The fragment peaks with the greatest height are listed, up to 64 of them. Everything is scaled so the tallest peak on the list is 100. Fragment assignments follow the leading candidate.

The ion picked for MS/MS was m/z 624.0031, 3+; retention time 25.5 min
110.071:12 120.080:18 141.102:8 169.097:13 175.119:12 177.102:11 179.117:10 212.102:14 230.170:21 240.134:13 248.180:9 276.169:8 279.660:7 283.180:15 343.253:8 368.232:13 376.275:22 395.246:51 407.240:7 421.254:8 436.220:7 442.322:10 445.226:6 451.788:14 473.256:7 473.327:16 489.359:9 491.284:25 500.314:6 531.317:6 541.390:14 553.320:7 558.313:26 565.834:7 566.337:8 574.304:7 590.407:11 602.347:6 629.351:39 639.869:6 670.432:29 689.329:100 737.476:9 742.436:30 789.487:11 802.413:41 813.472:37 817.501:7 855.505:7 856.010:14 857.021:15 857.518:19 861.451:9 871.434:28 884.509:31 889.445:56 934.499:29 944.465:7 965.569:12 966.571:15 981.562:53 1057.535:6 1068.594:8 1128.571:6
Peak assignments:
y1 175.119
y3 421.254
y4 558.313
y4^2 279.660
y5 629.351
y6 742.436
y7 813.472
y7^2 407.240
y8 884.509
y9 981.562
y9^2 491.284
y10 1068.594
b2 473.256
b3 574.304
b4 689.329
b5 802.413
b6 889.445
b8 1057.535
b9 1128.571
b6-H2O 871.434
a6 861.451
int. PA-CO 141.102
int. PA 169.097
int. PAA 240.134
immonium H 110.071
immonium F 120.080
intact tag 230.170
Likeliest peptide: (tmt)-NETDLSPAALAHFVR (confident, 99%)
PTMs: a TMT 6/10/11-plex tag on the N-terminus
Formula: C80[13C]4H133N22[15N]O25
Mass error: -3.9 ppm
Explained intensity: 57%
Bond coverage: 12 of 14
Protein match: Proteasome subunit beta (CTHT_0065060, G0SG52)
Organism: Chaetomium thermophilum
Likely co-fragmented peptide: (tmt)-SK(tmt)DIPMFTIK(tmt), 3+, precursor 623.05. Ions: y1 376.275, y2 489.359, y3 590.407, y4 737.476, b3 789.487, y6 965.569

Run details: In terms of species, the sample is from Thermochaetoides thermophila. Sample conditions: strain: CGMCC 3.17990; material: mycelium; medium: CCM medium; time: 3 days growth; temperature: 30, 50 and 55 °C mixed in one TMT set; fraction: 6. Protein digestion was performed with trypsin. The fragmentation method was HCD, and the measurements were made on Q Exactive Plus.